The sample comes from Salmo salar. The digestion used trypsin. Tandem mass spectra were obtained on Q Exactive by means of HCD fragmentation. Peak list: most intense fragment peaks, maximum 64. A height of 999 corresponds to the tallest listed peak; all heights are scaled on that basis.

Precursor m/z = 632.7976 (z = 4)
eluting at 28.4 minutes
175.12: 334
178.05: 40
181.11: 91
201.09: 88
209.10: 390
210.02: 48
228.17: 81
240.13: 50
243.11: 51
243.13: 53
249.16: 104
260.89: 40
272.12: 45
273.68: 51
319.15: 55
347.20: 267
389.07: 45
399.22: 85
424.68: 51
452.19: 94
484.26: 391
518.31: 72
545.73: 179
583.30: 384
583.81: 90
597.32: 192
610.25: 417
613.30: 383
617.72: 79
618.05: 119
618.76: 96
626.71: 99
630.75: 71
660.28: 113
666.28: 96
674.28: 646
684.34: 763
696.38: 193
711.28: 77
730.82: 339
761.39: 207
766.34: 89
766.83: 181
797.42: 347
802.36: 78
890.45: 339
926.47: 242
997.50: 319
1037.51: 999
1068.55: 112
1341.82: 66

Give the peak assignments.
175.12,y1 +R
347.20,y3 +TA
484.26,y4 +H
613.30,y5 +E
684.34,y6 +A
797.42,y7 +L
399.22,y7++
926.47,y8 +E
997.50,y9 +A
1068.55,y10 +A
209.10,b2 +HA
452.19,b4 +QD
711.28,b6 +QM
424.68,b7++ +H
545.73,b9++ +NQ
610.25,b10++ +E
674.28,b11++ +Q
730.82,b12++ +L
766.34,b13++ +A
319.15,b3-H2O
181.11,a2
201.09,AE internal
243.11,NQ internal
243.13,EL internal
272.12,AAE internal

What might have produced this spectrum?
HAQDQMHNQEQLAAELAEHTAR
Confidence: confident, 99%

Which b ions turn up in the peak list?
b2, b4, b6, b7, b9, b10, b11, b12 and b13.

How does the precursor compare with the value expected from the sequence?
The m/z should be 632.7978 in theory, so the error is -0.4 ppm.